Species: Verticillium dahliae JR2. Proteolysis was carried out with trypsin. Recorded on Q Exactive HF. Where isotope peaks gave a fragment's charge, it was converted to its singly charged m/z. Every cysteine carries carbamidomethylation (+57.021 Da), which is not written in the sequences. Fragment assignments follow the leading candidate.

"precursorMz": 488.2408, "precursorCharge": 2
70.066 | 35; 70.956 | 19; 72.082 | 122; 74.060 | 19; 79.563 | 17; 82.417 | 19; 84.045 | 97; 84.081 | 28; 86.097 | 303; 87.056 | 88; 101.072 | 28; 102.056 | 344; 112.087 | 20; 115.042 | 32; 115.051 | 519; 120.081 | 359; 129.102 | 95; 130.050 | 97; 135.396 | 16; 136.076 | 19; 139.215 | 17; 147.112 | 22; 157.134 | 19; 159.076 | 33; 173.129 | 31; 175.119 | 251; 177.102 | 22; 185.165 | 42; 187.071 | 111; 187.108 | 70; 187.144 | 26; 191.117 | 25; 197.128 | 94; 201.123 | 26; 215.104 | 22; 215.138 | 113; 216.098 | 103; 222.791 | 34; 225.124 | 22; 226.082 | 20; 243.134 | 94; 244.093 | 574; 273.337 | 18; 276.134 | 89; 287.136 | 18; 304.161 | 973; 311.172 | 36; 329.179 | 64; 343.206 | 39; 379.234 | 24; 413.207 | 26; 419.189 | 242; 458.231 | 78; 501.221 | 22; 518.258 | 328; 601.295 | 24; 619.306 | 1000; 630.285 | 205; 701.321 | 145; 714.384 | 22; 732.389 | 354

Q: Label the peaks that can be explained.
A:
m/z 175.119: y1
m/z 304.161: y2
m/z 419.189: y3
m/z 518.258: y4
m/z 619.306: y5
m/z 732.389: y6
m/z 115.051: b2
m/z 244.093: b3
m/z 287.136: y2-17
m/z 601.295: y5-18
m/z 714.384: y6-18
m/z 226.082: b3-18
m/z 87.056: a2
m/z 216.098: a3
m/z 159.076: internal-GE-28
m/z 173.129: internal-TV-28
m/z 187.071: internal-GE
m/z 187.108: internal-VD-28
m/z 187.144: internal-LT-28
m/z 197.128: internal-LT-18
m/z 201.123: internal-TV
m/z 215.104: internal-VD
m/z 215.138: internal-LT
m/z 225.124: internal-EL-18
m/z 243.134: internal-EL
m/z 72.082: immonium V
m/z 74.060: immonium T
m/z 84.045: immonium E-18
m/z 86.097: immonium L/I
m/z 102.056: immonium E
m/z 112.087: immonium R-17

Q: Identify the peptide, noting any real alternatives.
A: GGELTVDER - 0.99

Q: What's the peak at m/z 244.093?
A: That's b3 at m/z 244.093, in other words the first 3 residues (GGE), charge 1+.